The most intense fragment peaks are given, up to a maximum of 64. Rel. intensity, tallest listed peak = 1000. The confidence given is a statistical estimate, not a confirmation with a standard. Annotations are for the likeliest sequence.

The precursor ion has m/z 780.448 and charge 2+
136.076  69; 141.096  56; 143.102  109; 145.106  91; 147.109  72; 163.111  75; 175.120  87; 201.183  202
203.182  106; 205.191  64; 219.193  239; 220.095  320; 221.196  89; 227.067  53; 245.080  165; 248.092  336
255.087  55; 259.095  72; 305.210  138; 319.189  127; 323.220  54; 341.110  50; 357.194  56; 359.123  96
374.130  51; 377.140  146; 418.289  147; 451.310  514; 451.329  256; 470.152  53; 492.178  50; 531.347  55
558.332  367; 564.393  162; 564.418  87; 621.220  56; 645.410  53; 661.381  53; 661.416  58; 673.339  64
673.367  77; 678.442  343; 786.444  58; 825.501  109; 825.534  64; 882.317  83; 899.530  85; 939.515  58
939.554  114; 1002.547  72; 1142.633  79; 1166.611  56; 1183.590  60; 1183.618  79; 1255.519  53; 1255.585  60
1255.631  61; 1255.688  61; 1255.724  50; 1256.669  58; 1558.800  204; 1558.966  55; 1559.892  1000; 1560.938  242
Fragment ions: y1 at 175.120, y5 at 558.332, y6 at 673.367, y7 at 786.444, y8 at 899.530, y10 at 1142.633, b1 at 418.289, b3 at 661.381, cleaved tag at 305.210
Top candidate: [iTRAQ8plex]-IQDILN[Deamidated]NIVGR (confidence 75%) / none of these (confidence 25%)
Precursor neutral mass: 1558.881 Da

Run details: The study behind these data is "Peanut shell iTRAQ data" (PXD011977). Source species: Arachis hypogaea. Sample conditions: run type: fraction series; material: shell; extract: high-pH reversed-phase peptide fraction; itraq channels: mixed treatment conditions. The protease used was trypsin. Tandem mass spectra were obtained on TripleTOF 5600.